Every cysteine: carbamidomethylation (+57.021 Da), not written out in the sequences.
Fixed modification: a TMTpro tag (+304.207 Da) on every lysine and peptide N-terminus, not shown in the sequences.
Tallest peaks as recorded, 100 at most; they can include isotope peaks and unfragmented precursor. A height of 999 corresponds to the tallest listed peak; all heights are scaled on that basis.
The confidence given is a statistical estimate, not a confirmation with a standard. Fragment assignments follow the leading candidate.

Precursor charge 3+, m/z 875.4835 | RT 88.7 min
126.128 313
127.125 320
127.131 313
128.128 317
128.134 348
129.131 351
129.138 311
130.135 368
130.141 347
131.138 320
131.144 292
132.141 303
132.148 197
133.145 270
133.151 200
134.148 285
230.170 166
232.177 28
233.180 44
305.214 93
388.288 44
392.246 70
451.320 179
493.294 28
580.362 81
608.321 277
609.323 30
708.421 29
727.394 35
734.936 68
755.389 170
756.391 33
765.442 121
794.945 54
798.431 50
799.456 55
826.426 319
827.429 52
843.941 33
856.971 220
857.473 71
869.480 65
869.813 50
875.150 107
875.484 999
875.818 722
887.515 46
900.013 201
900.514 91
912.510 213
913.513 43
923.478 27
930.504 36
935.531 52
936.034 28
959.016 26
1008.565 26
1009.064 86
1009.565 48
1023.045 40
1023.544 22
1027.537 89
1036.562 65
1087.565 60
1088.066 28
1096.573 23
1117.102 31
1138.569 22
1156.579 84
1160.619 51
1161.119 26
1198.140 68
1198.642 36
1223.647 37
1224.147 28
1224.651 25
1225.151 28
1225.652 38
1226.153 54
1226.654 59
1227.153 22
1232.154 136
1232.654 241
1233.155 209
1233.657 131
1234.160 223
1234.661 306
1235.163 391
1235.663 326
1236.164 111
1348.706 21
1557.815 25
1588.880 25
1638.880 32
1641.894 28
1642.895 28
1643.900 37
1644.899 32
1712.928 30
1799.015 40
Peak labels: y1 (451.320), y2 (580.362), y3 (708.421), y4 (765.442), y5 (912.510), y6 (1027.537), y7 (1156.579), y8 (1588.880), y8^2 (794.945), y10 (1799.015), y10^2 (900.013), y11^2 (935.531), y12^2 (1009.064), y14^2 (1117.102), b1 (392.246), b2 (493.294), b3 (608.321), b4 (755.389), b5 (826.426), b6 (923.478), b7 (1036.562), b8^2 (734.936), b9^2 (799.456), b10 (1712.928), b10^2 (856.971), b11^2 (930.504), b12^2 (959.016), b13^2 (1023.045), b14^2 (1087.565), y7-H2O (1138.569), a4 (727.394), a5 (798.431), a7 (1008.565), precursor-H2O^3 (869.480), precursor^3 (875.484), int(PIKED) (887.515), intact tag (305.214), tag reporter (126.128), tag reporter (127.125), tag reporter (127.131), tag reporter (128.128), tag reporter (128.134), tag reporter (129.131), tag reporter (129.138), tag reporter (130.135), tag reporter (130.141), tag reporter (131.138), tag reporter (131.144), tag reporter (132.141), tag reporter (132.148), tag reporter (133.145), tag reporter (133.151), tag reporter (134.148), b3 13C (609.323), b4 13C (756.391), b5 13C (827.429), b10^2 13C (857.473), precursor-H2O^3 13C (869.813), precursor^3 13C (875.818), y10^2 13C (900.514), y5 13C (913.513), y11^2 13C (936.034), y12^2 13C (1009.565), b13^2 13C (1023.544), b14^2 13C (1088.066)
Peptide: STDFAPIKEDFGQEK
Est. probability: 99%
Alternatives: none in contention
Theoretical neutral mass: 2623.4315 Da; Precursor error: -1.1 ppm; Share of listed intensity explained: 76%; Cleavages seen: 14 of 14; Measured neutral mass: 2623.429 Da

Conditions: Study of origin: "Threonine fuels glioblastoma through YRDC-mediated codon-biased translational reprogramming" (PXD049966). Taxonomy: Homo sapiens. Conditions of this sample: strain: GSC456; material: glioblastoma stem cells; health: glioblastoma; fraction: 04. The proteins had been digested by trypsin. Spectra were recorded on Orbitrap Fusion Lumos using HCD fragmentation.